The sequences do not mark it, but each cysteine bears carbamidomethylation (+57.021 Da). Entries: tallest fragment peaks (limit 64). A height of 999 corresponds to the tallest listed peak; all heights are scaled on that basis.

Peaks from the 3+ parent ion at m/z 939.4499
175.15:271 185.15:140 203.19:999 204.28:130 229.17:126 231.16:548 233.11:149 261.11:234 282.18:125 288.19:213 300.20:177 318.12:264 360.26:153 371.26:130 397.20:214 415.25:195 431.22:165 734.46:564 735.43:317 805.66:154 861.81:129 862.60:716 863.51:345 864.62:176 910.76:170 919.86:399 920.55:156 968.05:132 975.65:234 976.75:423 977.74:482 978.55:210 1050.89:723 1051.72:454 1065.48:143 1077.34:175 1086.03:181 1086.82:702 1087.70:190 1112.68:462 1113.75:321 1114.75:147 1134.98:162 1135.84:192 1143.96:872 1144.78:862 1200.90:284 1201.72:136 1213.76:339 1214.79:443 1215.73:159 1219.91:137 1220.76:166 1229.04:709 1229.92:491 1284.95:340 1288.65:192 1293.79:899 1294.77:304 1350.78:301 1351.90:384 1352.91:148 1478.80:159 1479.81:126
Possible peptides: {"VMEGLDAFDDLMQHTHIQ[Deamidated]PWYLR": 0.45, "VMEGLDAFDDLMQHTHIQPWYLR with an M+1 precursor": 0.40, "VMEGLDAFDDLMQ[Deamidated]HTHIQPWYLR": 0.05}
Taxon: Homo sapiens
Precursor neutral mass: 2815.328 Da
Peak assignments for the leading candidate: 175.15 y1 | 203.19 a2 | 231.16 b2 | 288.19 y2 | 360.26 b3 | 734.46 y5 | 735.43 y5 M+1 | 862.60 y13(2+) | 919.86 y14(2+) | 976.75 y7 | 977.74 y15(2+) or b17(2+) | 1050.89 y16(2+) | 1065.48 a10 | 1086.82 y17(2+) | 1143.96 y18(2+) | 1200.90 y19(2+) | 1214.79 y9 | 1215.73 y9 M+1 | 1229.04 y20(2+) | 1293.79 y21(2+) | 1351.90 y10 | 1352.91 y10 M+1

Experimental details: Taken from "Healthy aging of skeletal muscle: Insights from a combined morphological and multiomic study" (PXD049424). Material from Homo sapiens was analysed. Experimental condition: material: skeletal muscle biopsy; clinical group: healthy (no neuromuscular disorder); extract: whole tissue protein lysate, tryptic digest. Peptides were produced with trypsin as the protease. The mass spectrometer used was Orbitrap Fusion Lumos, with HCD as the fragmentation method. Fragment masses are of low resolution, good to about 0.5 m/z.